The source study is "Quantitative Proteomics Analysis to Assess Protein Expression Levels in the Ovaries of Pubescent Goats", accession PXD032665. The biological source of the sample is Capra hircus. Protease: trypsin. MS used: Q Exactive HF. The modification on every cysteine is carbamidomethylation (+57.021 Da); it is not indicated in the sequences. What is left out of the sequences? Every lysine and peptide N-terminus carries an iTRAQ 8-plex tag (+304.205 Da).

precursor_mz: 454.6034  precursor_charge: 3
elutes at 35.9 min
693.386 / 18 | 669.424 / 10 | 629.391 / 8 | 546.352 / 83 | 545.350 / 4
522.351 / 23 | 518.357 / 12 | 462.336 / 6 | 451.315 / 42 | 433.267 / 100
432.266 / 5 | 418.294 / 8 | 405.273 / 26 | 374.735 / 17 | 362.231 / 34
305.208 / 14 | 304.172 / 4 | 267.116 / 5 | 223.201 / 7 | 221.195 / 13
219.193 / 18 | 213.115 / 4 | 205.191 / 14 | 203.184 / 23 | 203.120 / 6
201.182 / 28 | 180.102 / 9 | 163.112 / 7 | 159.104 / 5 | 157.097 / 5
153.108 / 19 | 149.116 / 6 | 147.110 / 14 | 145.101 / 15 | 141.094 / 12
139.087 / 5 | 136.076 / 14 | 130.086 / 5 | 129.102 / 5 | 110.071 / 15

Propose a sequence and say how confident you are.
GALM[Oxidation]FAK, secure

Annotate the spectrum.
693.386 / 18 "b4" | 669.424 / 10 "y3" | 629.391 / 8 "b4-CH4SO" | 546.352 / 83 "b3" | 545.350 / 4 "none"
522.351 / 23 "y2" | 518.357 / 12 "a3" | 462.336 / 6 "none" | 451.315 / 42 "y1" | 433.267 / 100 "b2"
432.266 / 5 "none" | 418.294 / 8 "none" | 405.273 / 26 "a2" | 374.735 / 17 "none" | 362.231 / 34 "b1"
305.208 / 14 "intact tag" | 304.172 / 4 "none" | 267.116 / 5 "none" | 223.201 / 7 "none" | 221.195 / 13 "none"
219.193 / 18 "none" | 213.115 / 4 "none" | 205.191 / 14 "none" | 203.184 / 23 "none" | 203.120 / 6 "none"
201.182 / 28 "none" | 180.102 / 9 "none" | 163.112 / 7 "none" | 159.104 / 5 "none" | 157.097 / 5 "none"
153.108 / 19 "none" | 149.116 / 6 "none" | 147.110 / 14 "none" | 145.101 / 15 "none" | 141.094 / 12 "none"
139.087 / 5 "none" | 136.076 / 14 "none" | 130.086 / 5 "none" | 129.102 / 5 "none" | 110.071 / 15 "none"